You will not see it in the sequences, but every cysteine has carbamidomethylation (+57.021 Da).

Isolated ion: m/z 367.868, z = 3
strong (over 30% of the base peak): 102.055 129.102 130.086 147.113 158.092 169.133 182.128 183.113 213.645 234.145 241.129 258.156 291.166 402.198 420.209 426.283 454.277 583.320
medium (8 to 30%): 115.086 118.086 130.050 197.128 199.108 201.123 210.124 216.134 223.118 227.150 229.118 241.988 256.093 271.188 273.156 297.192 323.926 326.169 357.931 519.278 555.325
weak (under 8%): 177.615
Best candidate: TRPVEVEGSK
P(correct): 99%
Mods: none; Chemical formula: C46H80N14O17; Backbone bonds with an ion: 7 of 9; Precursor neutral mass: 1100.582 Da
Peaks accounted for: 102.055 imm E; 129.102 y(1)-18; 130.086 y(1)-17; 147.113 y(1); 169.133 int(PV-28); 197.128 int(PV); 201.123 int(VE-28); 216.134 y(2)-18; 229.118 int(VE); 234.145 y(2); 241.129 b(2)-17; 258.156 b(2); 273.156 y(3)-18; 291.166 y(3); 326.169 int(PVE); 402.198 y(4)-18; 420.209 y(4); 426.283 a(4); 454.277 b(4); 519.278 y(5); 555.325 a(5); 583.320 b(5)

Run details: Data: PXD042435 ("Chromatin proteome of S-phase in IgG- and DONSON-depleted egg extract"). The sample analysed here came from Xenopus laevis. Digestion of the proteins employed trypsin. Source instrument: Orbitrap Fusion Lumos.